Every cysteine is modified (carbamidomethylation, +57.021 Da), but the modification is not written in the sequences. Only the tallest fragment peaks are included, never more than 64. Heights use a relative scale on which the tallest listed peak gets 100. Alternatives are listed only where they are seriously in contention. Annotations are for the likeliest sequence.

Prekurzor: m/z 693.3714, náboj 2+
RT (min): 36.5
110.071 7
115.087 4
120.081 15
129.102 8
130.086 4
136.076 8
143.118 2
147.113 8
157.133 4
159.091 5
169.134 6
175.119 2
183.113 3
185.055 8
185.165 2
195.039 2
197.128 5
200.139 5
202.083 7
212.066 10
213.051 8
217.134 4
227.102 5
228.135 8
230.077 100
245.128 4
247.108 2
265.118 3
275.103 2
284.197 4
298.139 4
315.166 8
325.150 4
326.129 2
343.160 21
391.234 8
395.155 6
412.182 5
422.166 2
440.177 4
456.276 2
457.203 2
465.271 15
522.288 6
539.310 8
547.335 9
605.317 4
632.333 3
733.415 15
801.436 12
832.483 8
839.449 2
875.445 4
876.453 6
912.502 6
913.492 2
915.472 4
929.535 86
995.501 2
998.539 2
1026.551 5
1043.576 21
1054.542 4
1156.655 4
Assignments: 120.081 [imm(F)] | 129.102 [y1-H2O+] | 130.086 [y1-NH3+] | 147.113 [y1+] | 159.091 [imm(W)] | 169.134 [int(PV-CO)] | 197.128 [int(PV)] | 200.139 [int(LN-CO)] | 202.083 [a2+] | 212.066 [b2-H2O+] | 213.051 [b2-NH3+] | 217.134 [int(PF-CO)] | 228.135 [int(LN)] | 230.077 [b2+] | 245.128 [int(PF)] | 315.166 [a3+] | 325.150 [b3-H2O+] | 343.160 [b3+] | 391.234 [y3+] | 440.177 [b4-NH3+] | 457.203 [b4+] | 465.271 [y7++] | 522.288 [y8++] | 539.310 [int(PVWR)] | 547.335 [y4+] | 733.415 [y5+] | 832.483 [y6+] | 912.502 [y7-NH3+] | 929.535 [y7+] | 995.501 [b8+] | 1026.551 [y8-NH3+] | 1043.576 [y8+] | 1156.655 [y9+]
First choice: NN(+0.98)LNPVWRPFK, probability 60% or N(+0.98)NLNPVWRPFK, probability 40%
Neutral mass: 1384.728 Da

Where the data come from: The sample originates from Homo sapiens. Conditions of this sample: run type: fraction series; strain: MHCC97H; material: cells; health: hepatocellular carcinoma; method: Q Exactive, data-dependent LC-MS/MS. Peptide fragmentation: HCD.